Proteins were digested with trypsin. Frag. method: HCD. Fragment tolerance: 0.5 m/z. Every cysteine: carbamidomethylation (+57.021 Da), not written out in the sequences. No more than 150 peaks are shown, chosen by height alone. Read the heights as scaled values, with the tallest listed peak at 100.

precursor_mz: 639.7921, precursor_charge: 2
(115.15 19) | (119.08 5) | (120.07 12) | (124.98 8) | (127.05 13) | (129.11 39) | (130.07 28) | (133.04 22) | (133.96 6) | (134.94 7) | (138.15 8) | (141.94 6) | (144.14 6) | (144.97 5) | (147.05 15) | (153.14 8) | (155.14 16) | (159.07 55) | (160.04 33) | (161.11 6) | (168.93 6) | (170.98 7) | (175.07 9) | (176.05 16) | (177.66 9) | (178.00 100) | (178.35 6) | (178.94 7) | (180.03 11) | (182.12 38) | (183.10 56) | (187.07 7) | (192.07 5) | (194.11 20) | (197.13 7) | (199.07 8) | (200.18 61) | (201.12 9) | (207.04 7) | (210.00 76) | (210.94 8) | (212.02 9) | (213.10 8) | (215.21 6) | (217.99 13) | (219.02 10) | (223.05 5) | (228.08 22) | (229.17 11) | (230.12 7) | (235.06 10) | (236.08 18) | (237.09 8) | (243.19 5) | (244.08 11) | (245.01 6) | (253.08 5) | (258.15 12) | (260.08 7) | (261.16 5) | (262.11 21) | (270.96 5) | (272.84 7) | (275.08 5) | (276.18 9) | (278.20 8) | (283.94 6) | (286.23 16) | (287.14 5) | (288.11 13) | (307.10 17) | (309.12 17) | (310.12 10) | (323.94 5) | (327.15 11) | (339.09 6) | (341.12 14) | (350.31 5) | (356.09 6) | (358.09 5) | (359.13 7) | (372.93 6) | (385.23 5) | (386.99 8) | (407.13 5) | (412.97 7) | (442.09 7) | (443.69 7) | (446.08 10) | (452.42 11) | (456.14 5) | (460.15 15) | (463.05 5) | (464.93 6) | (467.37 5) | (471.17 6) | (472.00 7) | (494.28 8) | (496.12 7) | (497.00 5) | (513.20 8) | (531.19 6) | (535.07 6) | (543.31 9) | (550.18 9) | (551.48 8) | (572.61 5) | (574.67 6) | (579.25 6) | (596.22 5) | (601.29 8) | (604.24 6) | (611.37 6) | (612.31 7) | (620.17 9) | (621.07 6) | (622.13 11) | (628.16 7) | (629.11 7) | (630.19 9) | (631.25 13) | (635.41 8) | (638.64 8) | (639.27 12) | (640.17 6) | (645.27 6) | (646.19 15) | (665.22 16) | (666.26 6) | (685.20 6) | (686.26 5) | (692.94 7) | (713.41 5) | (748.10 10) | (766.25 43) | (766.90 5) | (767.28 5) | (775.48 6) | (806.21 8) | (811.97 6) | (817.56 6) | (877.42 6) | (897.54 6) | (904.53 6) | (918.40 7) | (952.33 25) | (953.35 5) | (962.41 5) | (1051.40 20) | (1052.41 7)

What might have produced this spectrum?
QVVWTDKDCQ - 0.99

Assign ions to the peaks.
147.05	y1
307.10	y2
550.18	y4
665.22	y5
766.25	y6
952.33	y7
1051.40	y8
228.08	b2
327.15	b3
513.20	b4
129.11	y1-H2O
210.00	b2-H2O
309.12	b3-H2O
496.12	b4-NH3
200.18	a2
159.07	imm W
666.26	y5 iso1
953.35	y7 iso1
1052.41	y8 iso1

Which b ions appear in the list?
b2, b3 and b4.

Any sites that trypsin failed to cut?
The missed-cleavage count is 1, with no cut after K7.

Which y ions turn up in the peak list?
y1, y2, y4, y5, y6, y7 and y8.

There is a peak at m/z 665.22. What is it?
That's y5 at m/z 665.22, in other words the last 5 residues (DKDCQ), charge 1+.